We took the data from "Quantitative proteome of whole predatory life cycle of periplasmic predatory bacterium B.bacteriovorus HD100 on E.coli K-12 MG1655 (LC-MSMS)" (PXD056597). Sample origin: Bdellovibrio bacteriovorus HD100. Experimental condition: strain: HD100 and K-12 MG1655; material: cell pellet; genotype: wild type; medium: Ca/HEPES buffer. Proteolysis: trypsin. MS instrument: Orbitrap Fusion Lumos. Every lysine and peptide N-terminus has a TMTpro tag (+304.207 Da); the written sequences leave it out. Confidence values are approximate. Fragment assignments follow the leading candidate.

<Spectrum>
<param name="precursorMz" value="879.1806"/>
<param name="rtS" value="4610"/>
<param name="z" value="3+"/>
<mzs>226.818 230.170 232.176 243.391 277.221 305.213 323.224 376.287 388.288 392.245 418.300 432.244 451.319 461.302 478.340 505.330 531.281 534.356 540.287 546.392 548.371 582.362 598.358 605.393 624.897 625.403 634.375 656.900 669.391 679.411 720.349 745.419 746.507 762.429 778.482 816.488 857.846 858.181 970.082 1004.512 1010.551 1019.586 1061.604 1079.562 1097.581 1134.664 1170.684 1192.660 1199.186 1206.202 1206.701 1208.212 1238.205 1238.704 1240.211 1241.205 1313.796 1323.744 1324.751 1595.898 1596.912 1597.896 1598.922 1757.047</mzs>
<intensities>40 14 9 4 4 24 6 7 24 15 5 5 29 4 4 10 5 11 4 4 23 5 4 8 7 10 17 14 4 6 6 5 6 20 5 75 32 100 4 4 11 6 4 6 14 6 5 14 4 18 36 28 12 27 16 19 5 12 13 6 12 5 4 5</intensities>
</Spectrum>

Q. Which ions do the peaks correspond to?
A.
* 451.319 = y1 +K
* 598.358 = y2 +M[+15.9949]
* 669.391 = y3 +A
* 656.900 = y6 2+ +KPN
* 392.245 = b1 +S
* 505.330 = b2 +I
* 634.375 = b3 +E
* 762.429 = b4 +Q
* 1010.551 = b6 +TF
* 1097.581 = b7 +S
* 1323.744 = b9 +II
* 1019.586 = b13 2+
* 534.356 = y2-CH4SO
* 605.393 = y3-CH4SO
* 816.488 = y5-CH4SO
* 624.897 = y6-CH4SO 2+
* 1079.562 = b7-H2O
* 1192.660 = b8-H2O
* 857.846 = prec-CH4SO 3+
* 746.507 = internal-SIIK
* 305.213 = whole tag
* 625.403 = y6-CH4SO 2+ isotope
* 1324.751 = b9 isotope

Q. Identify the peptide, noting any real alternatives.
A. SIEQTFSIIKPNAM[+15.9949]K
Reliability: confident, 99%
Lower-ranked matches: none close

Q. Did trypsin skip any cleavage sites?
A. None present.